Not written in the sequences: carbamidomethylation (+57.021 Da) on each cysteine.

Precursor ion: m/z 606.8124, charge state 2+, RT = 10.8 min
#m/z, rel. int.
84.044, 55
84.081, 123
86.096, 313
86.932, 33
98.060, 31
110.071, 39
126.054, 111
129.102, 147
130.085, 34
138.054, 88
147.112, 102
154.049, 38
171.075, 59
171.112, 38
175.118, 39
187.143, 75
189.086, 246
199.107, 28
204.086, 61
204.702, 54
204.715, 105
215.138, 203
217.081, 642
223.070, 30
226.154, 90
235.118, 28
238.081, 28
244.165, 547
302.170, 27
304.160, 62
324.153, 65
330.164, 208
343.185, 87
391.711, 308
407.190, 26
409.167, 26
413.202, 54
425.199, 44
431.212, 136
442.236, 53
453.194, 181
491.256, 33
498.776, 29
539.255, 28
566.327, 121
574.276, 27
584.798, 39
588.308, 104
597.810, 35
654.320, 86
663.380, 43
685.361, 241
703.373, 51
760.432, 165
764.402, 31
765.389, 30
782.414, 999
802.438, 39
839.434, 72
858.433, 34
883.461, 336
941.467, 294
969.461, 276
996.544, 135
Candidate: unidentified
Measured neutral mass: 1211.610 Da

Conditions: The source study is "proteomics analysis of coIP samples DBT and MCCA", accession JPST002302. organism=Mus musculus. Conditions of this sample: genotype: wild type; treatment: anti-DBT antibody pull-down. The protease used was trypsin. Instrument used: Q Exactive. Fragmentation used: HCD.